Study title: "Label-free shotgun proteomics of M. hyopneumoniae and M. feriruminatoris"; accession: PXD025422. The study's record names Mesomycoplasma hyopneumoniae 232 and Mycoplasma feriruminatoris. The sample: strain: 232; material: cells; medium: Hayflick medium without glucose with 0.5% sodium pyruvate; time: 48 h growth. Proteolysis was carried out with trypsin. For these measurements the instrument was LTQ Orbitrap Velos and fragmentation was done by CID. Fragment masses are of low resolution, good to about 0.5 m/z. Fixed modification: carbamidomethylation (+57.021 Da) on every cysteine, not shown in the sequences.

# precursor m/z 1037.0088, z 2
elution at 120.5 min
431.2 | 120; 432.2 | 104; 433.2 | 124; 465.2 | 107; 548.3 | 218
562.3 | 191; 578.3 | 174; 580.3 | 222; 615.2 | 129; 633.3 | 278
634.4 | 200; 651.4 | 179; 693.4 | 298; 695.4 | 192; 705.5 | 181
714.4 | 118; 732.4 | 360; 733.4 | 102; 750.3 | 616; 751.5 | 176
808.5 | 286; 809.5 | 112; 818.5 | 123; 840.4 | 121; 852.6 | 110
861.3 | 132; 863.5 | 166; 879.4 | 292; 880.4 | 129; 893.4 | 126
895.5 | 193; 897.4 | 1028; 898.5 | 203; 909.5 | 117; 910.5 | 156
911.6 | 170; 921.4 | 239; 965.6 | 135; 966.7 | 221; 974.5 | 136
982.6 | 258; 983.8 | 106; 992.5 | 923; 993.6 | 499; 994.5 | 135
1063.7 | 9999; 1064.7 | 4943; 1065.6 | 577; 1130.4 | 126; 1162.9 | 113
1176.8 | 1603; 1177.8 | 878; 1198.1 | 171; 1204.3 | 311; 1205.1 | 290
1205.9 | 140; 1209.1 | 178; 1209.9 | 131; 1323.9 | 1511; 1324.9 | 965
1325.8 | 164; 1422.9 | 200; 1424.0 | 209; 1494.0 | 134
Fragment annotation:
966.7,y9
1063.7,y10
1176.8,y11
1323.9,y12
1422.9,y13
580.3,b5
750.3,b7
897.4,b8
633.3,b6-H2O
732.4,b7-H2O
879.4,b8-H2O
992.5,b9-H2O
982.6,a9
733.4,b7-H2O isotope
751.5,b7 isotope
880.4,b8-H2O isotope
898.5,b8 isotope
1064.7,y10 isotope
1177.8,y11 isotope
1324.9,y12 isotope
1424.0,y13 isotope
First choice: SDDFDAVFIPGGFAAQLFR
Confidence in the match: firm
Could also be: n/a
Modified residues: none; Bonds covered: 6 of 18; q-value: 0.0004; Observed mass: 2072.003 Da; Residues whose order the peaks leave open: S1-D5, G11-R19